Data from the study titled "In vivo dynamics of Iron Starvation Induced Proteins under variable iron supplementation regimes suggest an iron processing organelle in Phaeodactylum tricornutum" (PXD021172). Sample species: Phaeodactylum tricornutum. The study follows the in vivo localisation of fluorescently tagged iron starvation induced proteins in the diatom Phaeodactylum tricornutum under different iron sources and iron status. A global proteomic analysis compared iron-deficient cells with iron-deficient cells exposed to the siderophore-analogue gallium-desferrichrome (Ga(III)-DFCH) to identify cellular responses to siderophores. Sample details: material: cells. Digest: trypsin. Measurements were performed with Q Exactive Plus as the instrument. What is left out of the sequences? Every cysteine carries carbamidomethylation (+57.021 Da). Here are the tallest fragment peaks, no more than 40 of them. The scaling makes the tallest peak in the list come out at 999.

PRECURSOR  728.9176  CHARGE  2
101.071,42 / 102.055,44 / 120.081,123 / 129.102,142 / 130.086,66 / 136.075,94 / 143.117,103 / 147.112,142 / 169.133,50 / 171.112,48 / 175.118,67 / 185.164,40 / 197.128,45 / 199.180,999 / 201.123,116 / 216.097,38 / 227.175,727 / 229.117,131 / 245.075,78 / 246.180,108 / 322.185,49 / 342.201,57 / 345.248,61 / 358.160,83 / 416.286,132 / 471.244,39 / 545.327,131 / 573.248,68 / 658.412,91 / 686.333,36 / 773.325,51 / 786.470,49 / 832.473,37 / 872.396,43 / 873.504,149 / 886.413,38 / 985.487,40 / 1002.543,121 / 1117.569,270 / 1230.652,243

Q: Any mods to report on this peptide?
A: Modifications to report: none.

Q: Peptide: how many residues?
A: A total of 13 residues.

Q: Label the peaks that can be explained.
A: 147.112 y1 +K, 246.180 y2 +V, 345.248 y3 +V, 416.286 y4 +A, 545.327 y5 +E, 658.412 y6 +I, 786.470 y7 +Q, 873.504 y8 +S, 1002.543 y9 +E, 1117.569 y10 +D, 1230.652 y11 +L, 227.175 b2 +IL, 129.102 y1-H2O, 130.086 y1-NH3, 199.180 a2, 143.117 int. AV-CO, 171.112 int. AV, 201.123 int. LD-CO, 216.097 int. SQ, 229.117 int. LD, 245.075 int. DE, 342.201 int. LLD, 358.160 int. LDE, 471.244 int. LLDE, 101.071 imm. Q, 102.055 imm. E

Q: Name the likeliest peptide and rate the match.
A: ILLDESQIEAVVK, probability 0.99

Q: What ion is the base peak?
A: What appears at m/z 199.180 is a2, namely the first 2 residues (IL), charge 1+, minus CO.